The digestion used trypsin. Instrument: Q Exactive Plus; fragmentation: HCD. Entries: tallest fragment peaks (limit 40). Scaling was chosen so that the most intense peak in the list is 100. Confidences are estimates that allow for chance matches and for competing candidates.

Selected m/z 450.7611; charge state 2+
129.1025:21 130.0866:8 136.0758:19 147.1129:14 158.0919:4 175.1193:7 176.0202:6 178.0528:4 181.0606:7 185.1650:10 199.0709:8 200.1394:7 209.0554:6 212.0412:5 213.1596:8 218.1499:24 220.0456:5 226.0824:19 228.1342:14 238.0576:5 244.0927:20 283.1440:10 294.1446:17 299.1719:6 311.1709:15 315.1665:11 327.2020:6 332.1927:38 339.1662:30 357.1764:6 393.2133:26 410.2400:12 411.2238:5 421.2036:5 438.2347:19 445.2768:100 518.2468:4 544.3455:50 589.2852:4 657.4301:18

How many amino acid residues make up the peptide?
Residues: 8.

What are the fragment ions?
y1+ +K (147.1129), y2+ +A (218.1499), y3+ +N (332.1927), y4+ +I (445.2768), y5+ +V (544.3455), y6+ +L (657.4301), b2+ +EN (244.0927), b3+ +L (357.1764), y1-H2O+ (129.1025), y1-NH3+ (130.0866), y2-H2O+ (200.1394), y3-NH3+ (315.1665), b2-H2O+ (226.0824), b3-H2O+ (339.1662), b4-H2O+ (438.2347), int LV-CO (185.1650), int LV (213.1596), int NL (228.1342), int INA (299.1719), int NLV (327.2020)

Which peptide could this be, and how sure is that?
ENLVINAK
How sure: almost certain

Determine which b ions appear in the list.
b2 and b3.